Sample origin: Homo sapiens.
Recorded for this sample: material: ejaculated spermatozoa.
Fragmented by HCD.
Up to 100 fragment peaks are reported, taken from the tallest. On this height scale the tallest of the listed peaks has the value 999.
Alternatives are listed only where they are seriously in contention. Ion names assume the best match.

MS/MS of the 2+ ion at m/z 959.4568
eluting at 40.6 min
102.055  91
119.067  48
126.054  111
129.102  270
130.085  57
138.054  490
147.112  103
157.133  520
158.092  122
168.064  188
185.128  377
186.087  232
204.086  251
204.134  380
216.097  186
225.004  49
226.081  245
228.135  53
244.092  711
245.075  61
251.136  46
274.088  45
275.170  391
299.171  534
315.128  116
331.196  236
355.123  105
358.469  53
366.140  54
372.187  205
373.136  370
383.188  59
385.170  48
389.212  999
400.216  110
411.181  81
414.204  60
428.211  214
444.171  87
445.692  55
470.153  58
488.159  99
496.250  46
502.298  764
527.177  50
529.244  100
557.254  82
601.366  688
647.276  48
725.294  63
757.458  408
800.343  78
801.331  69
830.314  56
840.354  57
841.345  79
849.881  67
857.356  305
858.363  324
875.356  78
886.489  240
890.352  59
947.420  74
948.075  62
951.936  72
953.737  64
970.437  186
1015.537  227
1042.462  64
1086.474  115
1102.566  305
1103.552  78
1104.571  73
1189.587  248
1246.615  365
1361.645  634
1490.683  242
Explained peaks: y1 147.112, y2 204.134, y3 275.170, y4 389.212, y5 502.298, y6 601.366, y8 757.458, y9 886.489, y10 1015.537, y11 1102.566, y12 1189.587, y13 1246.615, y14 1361.645, y15 1490.683, b2 185.128, b3 299.171, b4 428.211, b5 557.254, y1-H2O 129.102, y1-NH3 130.085, y4-NH3 372.187, b4-NH3 411.181, a2 157.133, a4 400.216, int. NA-CO 158.092, int. NA 186.087, int. NE-CO 216.097, int. NE-H2O 226.081, int. IN 228.135, int. NE 244.092, int. ED 245.075, int. NEE-H2O 355.123, int. NEE 373.136, int. NEED 488.159, Imm-E 102.055
Candidates, best first: {"AINEEDGSSEEGVVINAGK": "high"}
Mods: none; Error: +1.4 ppm; Explained intensity: 71%; Organism: Homo sapiens; Observed mass: 1916.899 Da